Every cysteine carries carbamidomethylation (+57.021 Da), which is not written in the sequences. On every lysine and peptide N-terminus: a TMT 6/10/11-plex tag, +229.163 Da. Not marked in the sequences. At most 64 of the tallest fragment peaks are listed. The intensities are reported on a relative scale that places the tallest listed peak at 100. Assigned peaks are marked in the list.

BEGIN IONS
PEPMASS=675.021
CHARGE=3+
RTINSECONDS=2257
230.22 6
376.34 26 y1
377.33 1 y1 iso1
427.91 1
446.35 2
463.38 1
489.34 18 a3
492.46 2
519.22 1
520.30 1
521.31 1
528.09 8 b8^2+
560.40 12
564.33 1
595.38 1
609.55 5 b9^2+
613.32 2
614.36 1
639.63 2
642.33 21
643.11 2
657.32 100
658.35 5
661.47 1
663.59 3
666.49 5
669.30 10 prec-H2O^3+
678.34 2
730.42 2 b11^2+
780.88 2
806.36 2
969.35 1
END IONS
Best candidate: ESAVHTEAYQNTSK (confident)
Mods: only the fixed ones
Elemental formula: C81[13C]8H141N21[15N]2O30
Calculated monoisotopic mass: 2022.0424 Da
Matched intensity: 29%
Source protein: Ribosome quality control complex subunit NEMF (Nemf, Q8CCP0)
Residues: 836-849
Organism: Mus musculus

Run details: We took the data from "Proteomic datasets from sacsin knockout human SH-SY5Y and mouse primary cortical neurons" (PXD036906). Origin (species): Mus musculus. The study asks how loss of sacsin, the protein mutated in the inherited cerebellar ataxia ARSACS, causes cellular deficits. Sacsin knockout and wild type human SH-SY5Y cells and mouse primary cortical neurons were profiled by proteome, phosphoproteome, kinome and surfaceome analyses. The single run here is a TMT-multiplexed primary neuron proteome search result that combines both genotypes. Peptides were produced with trypsin as the protease. The experiment used CID for fragmentation. MS2 resolution: low (0.5 m/z tolerance).